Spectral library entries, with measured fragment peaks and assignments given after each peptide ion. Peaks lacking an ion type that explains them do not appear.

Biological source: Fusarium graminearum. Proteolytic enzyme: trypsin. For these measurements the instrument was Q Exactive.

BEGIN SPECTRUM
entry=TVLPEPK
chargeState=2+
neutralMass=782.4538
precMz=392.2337
Peak m/z	Intensity	assignment
70.066	106	imm P
72.082	104	imm V
74.061	108	a1+
84.045	41	imm E-H2O
84.082	66	imm K-NH3
86.097	225	imm L/I
101.108	13	imm K
102.055	18	imm E
129.103	120	y1-H2O+
130.087	38	y1-NH3+
147.113	72	y1+
173.129	999	a2+
183.114	13	b2-H2O+
183.149	32	int(LP-CO)
185.165	28	int(VL-CO)
199.109	15	int(PE-CO)
201.124	329	b2+
211.145	38	int(LP)
213.160	11	int(VL)
226.155	89	y2-H2O+
227.103	54	int(PE)
235.635	17	y4++
244.166	593	y2+
322.177	12	int(LPE-H2O)
340.187	57	int(LPE)
355.199	83	y3-H2O+
373.209	23	y3+
470.262	177	y4+
565.336	16	y5-H2O+
583.347	136	y5+
END SPECTRUM
Estimated probability: 0.99